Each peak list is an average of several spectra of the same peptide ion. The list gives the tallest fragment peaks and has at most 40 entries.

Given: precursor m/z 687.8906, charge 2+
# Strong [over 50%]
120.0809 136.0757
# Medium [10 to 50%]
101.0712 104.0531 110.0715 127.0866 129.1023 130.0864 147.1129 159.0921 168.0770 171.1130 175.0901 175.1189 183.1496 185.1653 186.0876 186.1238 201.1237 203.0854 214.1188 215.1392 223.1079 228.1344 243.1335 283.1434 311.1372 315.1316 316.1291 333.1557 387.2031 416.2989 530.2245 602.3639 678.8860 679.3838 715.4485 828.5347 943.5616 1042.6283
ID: QGFVDLLADRLK
Match confidence: 99%
Could also be: n/a
Mods: none; Monoisotopic mass: 1373.7667 Da; Share of listed intensity explained: 54%; Cleavages seen: 8 of 11; Source protein: Pyrimidine-specific ribonucleoside hydrolase RihA (rihA, P41409); Location: 297-308; Taxon: Escherichia coli
Matched peaks: 120.0809 imm(F) | 679.3838 precursor-NH3++ | 129.1023 y1-H2O+ | 678.8860 precursor-H2O++ | 943.5616 y8+ | 333.1557 b3+ | 101.0712 a1+ | 602.3639 y5+ | 715.4485 y6+ | 147.1129 y1+ | 530.2245 b5-NH3+ | 828.5347 y7+ | 186.0876 b2+ | 1042.6283 y9+ | 416.2989 y3+ | 130.0864 y1-NH3+ | 316.1291 b3-NH3+ | 168.0770 b2-H2O+

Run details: Derived from Escherichia coli. MS2 fragmentation method: HCD.